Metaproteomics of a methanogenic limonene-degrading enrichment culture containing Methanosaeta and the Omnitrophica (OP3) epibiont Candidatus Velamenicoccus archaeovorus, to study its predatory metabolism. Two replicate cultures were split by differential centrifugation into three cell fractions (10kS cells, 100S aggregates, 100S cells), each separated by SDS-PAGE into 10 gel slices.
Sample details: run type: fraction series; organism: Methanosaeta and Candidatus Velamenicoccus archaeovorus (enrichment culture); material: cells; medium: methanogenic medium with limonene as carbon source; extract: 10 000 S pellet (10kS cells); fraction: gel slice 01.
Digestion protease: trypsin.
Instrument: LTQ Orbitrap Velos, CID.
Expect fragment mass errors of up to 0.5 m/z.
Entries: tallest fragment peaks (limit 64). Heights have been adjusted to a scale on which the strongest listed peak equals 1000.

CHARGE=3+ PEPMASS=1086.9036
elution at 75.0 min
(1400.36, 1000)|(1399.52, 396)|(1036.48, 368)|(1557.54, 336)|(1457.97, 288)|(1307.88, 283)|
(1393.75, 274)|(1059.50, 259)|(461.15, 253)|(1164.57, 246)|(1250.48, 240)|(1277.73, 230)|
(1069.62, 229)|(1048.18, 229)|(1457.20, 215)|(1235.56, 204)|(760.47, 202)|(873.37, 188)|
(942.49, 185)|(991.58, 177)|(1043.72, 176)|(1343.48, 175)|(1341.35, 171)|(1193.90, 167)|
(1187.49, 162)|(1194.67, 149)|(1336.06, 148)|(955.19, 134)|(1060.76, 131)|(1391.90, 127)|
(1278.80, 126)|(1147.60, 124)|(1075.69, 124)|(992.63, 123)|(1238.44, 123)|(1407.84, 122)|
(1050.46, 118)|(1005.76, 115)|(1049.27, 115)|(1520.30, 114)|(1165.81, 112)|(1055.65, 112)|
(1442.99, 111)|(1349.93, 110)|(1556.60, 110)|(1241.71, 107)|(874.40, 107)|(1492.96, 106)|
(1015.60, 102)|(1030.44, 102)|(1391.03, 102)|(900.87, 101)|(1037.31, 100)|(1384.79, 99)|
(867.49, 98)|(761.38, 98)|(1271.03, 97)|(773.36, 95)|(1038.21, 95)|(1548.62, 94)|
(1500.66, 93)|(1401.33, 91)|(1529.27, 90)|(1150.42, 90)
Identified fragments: 1399.52 (b(25)++); 1036.48 (y(9)); 1307.88 (b(23)++); 1059.50 (b(9)); 461.15 (y(4)); 1164.57 (y(10)); 1250.48 (b(22)++); 1277.73 (y(11)); 1048.18 (b(19)++); 1457.20 (b(26)++); 760.47 (y(7)); 873.37 (y(8)); 991.58 (b(18)++); 1343.48 (b(24)++); 1193.90 (b(21)++); 1187.49 (b(10)); 1278.80 (y(11) M+1); 874.40 (y(8) M+1); 1492.96 (b(27)++); 1037.31 (y(9) M+1); 1150.42 (y(21)++)
What it could be:
  KM[+15.9949]EQDLAQVQPVATEVVVLQYIDAIDAQK 0.99
PTMs: oxidation on M2
Theoretical neutral mass: 3257.6853 Da
Error: +1.1 ppm
Neutral mass: 3257.689 Da